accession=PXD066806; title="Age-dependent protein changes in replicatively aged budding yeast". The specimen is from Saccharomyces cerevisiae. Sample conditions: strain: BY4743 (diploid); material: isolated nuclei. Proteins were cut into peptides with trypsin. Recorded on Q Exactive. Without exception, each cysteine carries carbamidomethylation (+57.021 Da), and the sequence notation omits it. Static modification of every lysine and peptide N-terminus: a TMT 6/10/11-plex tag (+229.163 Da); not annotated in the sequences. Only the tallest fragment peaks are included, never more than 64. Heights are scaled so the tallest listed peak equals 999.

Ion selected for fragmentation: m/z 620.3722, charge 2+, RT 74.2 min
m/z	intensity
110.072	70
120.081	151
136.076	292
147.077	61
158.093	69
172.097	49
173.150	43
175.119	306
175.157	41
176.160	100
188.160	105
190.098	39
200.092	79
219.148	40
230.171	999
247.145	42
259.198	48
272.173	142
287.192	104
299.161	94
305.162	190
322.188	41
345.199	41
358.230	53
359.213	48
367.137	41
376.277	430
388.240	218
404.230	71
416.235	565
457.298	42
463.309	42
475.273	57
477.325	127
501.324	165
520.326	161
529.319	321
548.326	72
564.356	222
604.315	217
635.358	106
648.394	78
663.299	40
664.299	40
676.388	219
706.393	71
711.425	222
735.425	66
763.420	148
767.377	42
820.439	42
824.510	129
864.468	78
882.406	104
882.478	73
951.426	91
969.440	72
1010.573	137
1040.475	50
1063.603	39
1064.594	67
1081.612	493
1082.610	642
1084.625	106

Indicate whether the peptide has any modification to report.
No, none.

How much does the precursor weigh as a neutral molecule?
That works out to 1238.730 Da: (m/z − 1.00728) × 2.

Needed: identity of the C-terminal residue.
Lysine, K.

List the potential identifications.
{"GEIFSTK": 0.90, "GELFSTK": 0.05}
The I/L forms fit the peaks equally well.

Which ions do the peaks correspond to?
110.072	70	unknown
120.081	151	imm(F)
136.076	292	unknown
147.077	61	unknown
158.093	69	unknown
172.097	49	unknown
173.150	43	unknown
175.119	306	unknown
175.157	41	unknown
176.160	100	unknown
188.160	105	unknown
190.098	39	unknown
200.092	79	unknown
219.148	40	unknown
230.171	999	intact tag
247.145	42	unknown
259.198	48	a1
272.173	142	unknown
287.192	104	b1
299.161	94	unknown
305.162	190	unknown
322.188	41	unknown
345.199	41	unknown
358.230	53	unknown
359.213	48	unknown
367.137	41	unknown
376.277	430	y1
388.240	218	a2
404.230	71	unknown
416.235	565	b2
457.298	42	unknown
463.309	42	unknown
475.273	57	unknown
477.325	127	y2
501.324	165	a3
520.326	161	unknown
529.319	321	b3
548.326	72	unknown
564.356	222	y3
604.315	217	unknown
635.358	106	unknown
648.394	78	a4
663.299	40	unknown
664.299	40	unknown
676.388	219	b4
706.393	71	unknown
711.425	222	y4
735.425	66	a5
763.420	148	b5
767.377	42	unknown
820.439	42	unknown
824.510	129	y5
864.468	78	b6
882.406	104	unknown
882.478	73	unknown
951.426	91	unknown
969.440	72	unknown
1010.573	137	unknown
1040.475	50	unknown
1063.603	39	unknown
1064.594	67	unknown
1081.612	493	unknown
1082.610	642	unknown
1084.625	106	unknown

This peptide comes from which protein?
Low-affinity glucose transporter HXT4 (HXT4, P32467), residues 318 to 324 (not unique: other genes encoding it, 1).